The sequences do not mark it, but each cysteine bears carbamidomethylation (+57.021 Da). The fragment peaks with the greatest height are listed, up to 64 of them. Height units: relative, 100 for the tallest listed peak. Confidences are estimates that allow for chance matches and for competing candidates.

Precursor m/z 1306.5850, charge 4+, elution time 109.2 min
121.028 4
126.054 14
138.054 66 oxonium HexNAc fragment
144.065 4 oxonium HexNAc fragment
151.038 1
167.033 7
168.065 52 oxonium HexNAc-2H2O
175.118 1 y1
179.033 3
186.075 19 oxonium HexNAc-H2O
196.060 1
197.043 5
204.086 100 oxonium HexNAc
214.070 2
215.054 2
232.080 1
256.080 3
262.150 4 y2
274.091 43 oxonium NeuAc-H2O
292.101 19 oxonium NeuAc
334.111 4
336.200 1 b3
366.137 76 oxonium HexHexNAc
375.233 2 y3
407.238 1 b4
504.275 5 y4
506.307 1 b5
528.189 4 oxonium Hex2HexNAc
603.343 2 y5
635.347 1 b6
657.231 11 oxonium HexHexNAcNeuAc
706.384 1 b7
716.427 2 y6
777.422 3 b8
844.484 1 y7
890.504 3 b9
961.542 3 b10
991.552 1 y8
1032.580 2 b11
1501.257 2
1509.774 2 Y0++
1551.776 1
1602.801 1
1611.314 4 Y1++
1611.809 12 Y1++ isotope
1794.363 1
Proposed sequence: VVHAVEAALAAFNAQNN[+2204.7724]GSYFQLVEISR (prob. 0.90)
PTMs: an N-glycan of composition HexNAc4Hex5NeuAc2 on N17
Formula: C219H344N44O102
Error: +0.5 ppm
Share of listed intensity explained: 90%
Backbone bonds with an ion: 17 of 27
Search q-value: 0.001
Species: Equus caballus
Residues whose order the peaks leave open: V1-H3, F12-Y20

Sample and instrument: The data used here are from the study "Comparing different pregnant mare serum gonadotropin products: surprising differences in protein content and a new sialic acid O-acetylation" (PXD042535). Species sampled: Equus caballus. Sample conditions: material: pregnant mare serum gonadotropin product; product: company D. The proteins underwent trypsin digestion. Instrument of acquisition: Q Exactive.